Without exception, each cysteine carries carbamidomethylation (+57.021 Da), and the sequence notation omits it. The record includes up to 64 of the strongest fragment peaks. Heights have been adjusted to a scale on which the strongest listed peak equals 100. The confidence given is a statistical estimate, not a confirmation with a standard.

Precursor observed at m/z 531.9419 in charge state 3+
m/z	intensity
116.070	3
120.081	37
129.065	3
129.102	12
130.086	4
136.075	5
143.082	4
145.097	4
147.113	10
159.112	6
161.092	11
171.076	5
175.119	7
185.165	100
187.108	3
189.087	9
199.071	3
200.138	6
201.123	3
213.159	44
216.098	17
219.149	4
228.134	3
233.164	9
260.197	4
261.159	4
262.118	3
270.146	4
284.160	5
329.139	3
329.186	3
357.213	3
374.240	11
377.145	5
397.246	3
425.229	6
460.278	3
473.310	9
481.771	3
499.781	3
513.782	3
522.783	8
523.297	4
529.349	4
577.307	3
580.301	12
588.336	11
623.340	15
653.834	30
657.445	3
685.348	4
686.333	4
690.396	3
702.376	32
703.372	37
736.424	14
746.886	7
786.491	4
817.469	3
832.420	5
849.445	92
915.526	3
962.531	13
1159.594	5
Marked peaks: 175.12 -> y(1)+ +R | 529.35 -> y(4)+ +QLL | 657.45 -> y(5)+ +K | 786.49 -> y(6)+ +E | 915.53 -> y(7)+ +E | 522.78 -> y(8)++ +E | 1159.59 -> y(9)+ +D | 580.30 -> y(9)++ | 653.83 -> y(10)++ +F | 703.37 -> y(11)++ +V | 746.89 -> y(12)++ +S | 189.09 -> b(2)+ +TS | 513.78 -> y(8)-H2O++ | 171.08 -> b(2)-H2O+ | 270.15 -> b(3)-H2O+ | 161.09 -> a(2)+ | 120.08 -> imm. F
Peptide call: TSVFDEEEKQLLR, firm
PTMs: none; Explained intensity: 27%; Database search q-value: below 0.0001
Probably mixed in: VLFNDVNLK, charge 2, m/z 531.30; its peaks: 147.11 -> y(1)+ | 213.16 -> b(2)+ | 260.20 -> y(2)+ | 374.24 -> y(3)+ | 473.31 -> y(4)+ | 588.34 -> y(5)+ | 702.38 -> y(6)+ | 849.45 -> y(7)+ | 962.53 -> y(8)+

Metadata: Digestion of the proteins employed trypsin. Recorded with HCD fragmentation (instrument: Orbitrap Exploris 480).